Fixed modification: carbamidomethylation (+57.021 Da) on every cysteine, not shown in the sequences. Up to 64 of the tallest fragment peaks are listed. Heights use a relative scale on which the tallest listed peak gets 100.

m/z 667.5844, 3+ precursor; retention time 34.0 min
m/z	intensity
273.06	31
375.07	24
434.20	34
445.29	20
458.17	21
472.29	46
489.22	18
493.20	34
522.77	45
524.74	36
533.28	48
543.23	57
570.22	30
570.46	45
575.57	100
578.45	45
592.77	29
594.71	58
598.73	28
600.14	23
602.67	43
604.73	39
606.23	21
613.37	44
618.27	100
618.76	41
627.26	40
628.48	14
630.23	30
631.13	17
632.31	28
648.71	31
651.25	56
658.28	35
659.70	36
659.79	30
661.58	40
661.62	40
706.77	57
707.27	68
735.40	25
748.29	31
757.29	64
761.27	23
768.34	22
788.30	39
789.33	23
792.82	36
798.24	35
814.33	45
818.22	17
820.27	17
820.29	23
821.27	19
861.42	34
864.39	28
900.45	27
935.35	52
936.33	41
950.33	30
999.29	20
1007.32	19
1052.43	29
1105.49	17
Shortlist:
* MY(ph)ITCAEYTHFY(ph)GGK (confidence 99%)
Modifications: phosphorylation on Y2 and phosphorylation on Y12
Molecular formula: C84H119N19O30P2S2
Monoisotopic mass: 1999.7287 Da
Error: +1.3 ppm
Matched intensity: 21%
Cleavages seen: 8 of 14
Protein match: RING-type E3 ubiquitin-protein ligase PPIL2 (PPIL2, Q13356)
Protein positions: 11-25
Taxon: Homo sapiens
Peak assignments: 707.27 [y11++ iso1], 757.29 [y12++], 706.77 [y11++], 651.25 [y5], 935.35 [y14++], 661.58 [parent-H2O+++], 788.30 [y6], 748.29 [y12-H2O++], 1052.43 [y8], 375.07 [b2], 820.27 [b6]

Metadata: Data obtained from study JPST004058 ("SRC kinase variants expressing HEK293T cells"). The origin of the sample is Homo sapiens. Sample details: strain: HEK293T; material: cell lysate; extract: TiO2 phosphopeptide enrichment. The sample was digested using trypsin.